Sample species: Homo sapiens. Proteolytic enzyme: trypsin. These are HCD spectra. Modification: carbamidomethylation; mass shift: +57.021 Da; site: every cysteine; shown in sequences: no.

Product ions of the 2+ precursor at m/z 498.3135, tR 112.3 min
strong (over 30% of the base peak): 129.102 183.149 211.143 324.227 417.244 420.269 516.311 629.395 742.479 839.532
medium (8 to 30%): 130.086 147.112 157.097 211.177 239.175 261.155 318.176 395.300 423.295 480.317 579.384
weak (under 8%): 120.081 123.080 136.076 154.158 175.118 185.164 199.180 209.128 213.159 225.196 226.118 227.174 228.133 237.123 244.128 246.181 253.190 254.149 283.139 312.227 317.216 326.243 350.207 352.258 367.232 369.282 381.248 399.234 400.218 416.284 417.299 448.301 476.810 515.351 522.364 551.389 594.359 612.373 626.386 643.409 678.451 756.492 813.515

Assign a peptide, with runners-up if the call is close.
[Carbamyl]-IPLLVVGNK (0.99)

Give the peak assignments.
y1: 147.112
y2: 261.155
y3: 318.176
y4: 417.244
y4^2: 209.128
y5: 516.311
y6: 629.395
y7: 742.479
y8: 839.532
y8^2: 420.269
b1: 157.097
b2: 254.149
b3: 367.232
b4: 480.317
b5: 579.384
b6: 678.451
y1-17: 130.086
y2-17: 244.128
y4-18: 399.234
y4-17: 400.218
y6-17: 612.373
a1: 129.102
a5: 551.389
PL-28 internal: 183.149
LV-28 internal: 185.164
LL-28 internal: 199.180
PL internal: 211.143
LV internal: 213.159
LL internal: 227.174
LVV internal: 312.227
PLL internal: 324.227
LLV internal: 326.243
PLLV internal: 423.295
PLLVV internal: 522.364

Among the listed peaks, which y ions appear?
y1, y2, y3, y4, y5, y6, y7 and y8.

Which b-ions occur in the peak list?
b1, b2, b3, b4, b5 and b6.

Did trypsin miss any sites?
No.

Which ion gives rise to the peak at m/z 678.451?
For m/z 678.451, the assignment is b6: the first 6 residues (IPLLVV), charge 1+.